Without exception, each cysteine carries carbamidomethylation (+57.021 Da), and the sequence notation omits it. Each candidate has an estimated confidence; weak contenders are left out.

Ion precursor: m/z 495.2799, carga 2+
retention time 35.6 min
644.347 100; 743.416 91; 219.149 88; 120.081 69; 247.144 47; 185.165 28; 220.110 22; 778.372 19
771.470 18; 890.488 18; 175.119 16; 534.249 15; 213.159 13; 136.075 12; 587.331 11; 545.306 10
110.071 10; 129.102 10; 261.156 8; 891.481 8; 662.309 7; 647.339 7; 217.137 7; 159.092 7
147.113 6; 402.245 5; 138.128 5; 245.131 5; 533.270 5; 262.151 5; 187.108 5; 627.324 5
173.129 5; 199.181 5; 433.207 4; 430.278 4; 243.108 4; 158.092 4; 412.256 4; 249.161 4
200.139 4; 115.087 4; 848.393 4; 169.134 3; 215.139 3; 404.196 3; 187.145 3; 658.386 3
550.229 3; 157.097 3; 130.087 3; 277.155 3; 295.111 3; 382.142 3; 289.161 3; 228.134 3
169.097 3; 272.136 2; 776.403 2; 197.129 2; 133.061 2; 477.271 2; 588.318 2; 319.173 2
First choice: VFVGGQINR
Estimated probability: 0.99
Chemical formula: C44H72N14O12 | Intensity explained: 62% | Backbone bonds with an ion: 7 of 8 | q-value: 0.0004 | Observed mass: 988.545 Da | Residues whose order the peaks leave open: G5-Q6
Labelled peaks:
175.119	y1
289.161	y2
402.245	y3
587.331	y5
644.347	y6
743.416	y7
890.488	y8
247.144	b2
588.318	b6
158.092	y1-NH3
272.136	y2-NH3
627.324	y6-NH3
219.149	a2
129.102	int. VG-CO
157.097	int. VG
200.139	int. IN-CO
228.134	int. IN
243.108	int. GGQ
120.081	immonium F
Looks chimeric with: AAWEVDSGR, 2+, precursor 495.73. Ions: y3 319.173, y5 533.270, y6 662.309, y7 848.393

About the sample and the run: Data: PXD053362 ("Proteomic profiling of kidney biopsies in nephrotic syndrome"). The sample derives from Homo sapiens. Proteolysis: trypsin. MS instrument: Orbitrap Exploris 480 | fragmentation: HCD.